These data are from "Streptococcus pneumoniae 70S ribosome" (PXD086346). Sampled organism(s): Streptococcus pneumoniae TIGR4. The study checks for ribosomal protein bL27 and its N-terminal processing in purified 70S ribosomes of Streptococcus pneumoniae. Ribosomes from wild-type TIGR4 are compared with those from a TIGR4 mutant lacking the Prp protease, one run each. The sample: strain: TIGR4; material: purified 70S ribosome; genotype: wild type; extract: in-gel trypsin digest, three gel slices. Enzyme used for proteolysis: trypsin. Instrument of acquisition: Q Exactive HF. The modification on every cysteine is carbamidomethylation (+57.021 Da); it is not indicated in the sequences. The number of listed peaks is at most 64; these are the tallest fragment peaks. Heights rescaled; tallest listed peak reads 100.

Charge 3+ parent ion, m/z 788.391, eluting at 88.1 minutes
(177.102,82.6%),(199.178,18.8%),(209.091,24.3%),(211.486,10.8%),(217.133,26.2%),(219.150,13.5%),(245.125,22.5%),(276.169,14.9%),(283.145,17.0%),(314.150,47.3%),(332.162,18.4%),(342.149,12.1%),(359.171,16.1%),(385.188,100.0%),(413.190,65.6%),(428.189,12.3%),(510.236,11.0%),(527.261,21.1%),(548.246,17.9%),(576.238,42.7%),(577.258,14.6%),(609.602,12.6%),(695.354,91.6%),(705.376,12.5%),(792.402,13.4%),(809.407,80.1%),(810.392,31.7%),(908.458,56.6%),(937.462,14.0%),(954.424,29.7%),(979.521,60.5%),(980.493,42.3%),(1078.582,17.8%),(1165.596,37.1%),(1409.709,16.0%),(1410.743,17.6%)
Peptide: EPGFYFVNPFSVAVNPANHTR
How sure: strong
Could also be: none found
Molecular formula: C110H155N29O30; Theoretical neutral mass: 2362.1495 Da; Intensity explained: 57%; Bonds covered: 9 of 20; From protein: Band 7 domain-containing protein (SP_2132, A0A0H2US28); Order not fixed by the main ion series: E1-N8, P9-F10, P16-A17, N18-H19, T20-R21
Peak identities: 209.09: b2-H2O; 217.13: internal-PF-CO; 245.13: internal-PF; 276.17: y2; 359.17: internal-NPF; 413.19: b4-H2O; 510.24: y4-NH3; 527.26: y4; 576.24: b5-H2O; 695.35: y6; 705.38: y13++; 809.41: y7; 908.46: y8; 954.42: b8; 979.52: y9; 1078.58: y10; 1165.60: y11; 1409.71: y13